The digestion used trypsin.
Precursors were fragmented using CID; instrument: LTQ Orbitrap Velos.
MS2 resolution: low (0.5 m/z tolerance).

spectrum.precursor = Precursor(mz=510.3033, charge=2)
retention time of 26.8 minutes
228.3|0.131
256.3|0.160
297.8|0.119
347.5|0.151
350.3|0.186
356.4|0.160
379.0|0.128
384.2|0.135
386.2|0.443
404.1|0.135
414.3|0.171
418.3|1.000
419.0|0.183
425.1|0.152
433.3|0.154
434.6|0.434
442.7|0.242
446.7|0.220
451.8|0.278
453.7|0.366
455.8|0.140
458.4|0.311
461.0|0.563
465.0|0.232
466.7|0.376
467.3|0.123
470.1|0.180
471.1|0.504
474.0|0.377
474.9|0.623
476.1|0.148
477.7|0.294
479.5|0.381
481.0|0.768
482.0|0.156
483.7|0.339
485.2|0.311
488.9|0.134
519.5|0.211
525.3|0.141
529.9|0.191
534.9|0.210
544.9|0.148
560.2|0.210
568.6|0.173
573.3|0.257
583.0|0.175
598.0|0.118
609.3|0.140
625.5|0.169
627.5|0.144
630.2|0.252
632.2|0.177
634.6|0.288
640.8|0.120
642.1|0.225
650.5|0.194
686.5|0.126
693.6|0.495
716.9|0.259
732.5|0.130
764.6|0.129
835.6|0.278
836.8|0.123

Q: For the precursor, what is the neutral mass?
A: The m/z less the proton mass (1.00728), all multiplied by 2, is 1018.592 Da.

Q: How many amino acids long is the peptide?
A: It has 11 residues.

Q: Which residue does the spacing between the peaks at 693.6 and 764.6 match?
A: The observed gap, 71.0, agrees with the residue mass of alanine (A), 71.0.

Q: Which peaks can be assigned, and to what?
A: {"a3": 228.3, "b3": 256.3, "y7 2+": 347.5, "b5": 384.2, "y4": 386.2, "y9 2+": 418.3, "y10 2+": 453.7, "b6-H2O": 479.5, "b7": 634.6, "y7": 693.6, "y8": 764.6, "y9": 835.6}

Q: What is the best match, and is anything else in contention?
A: IAAAGLHPAAK - secure, 98%

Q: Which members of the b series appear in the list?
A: b3, b5 and b7.

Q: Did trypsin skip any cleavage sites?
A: Count: 0.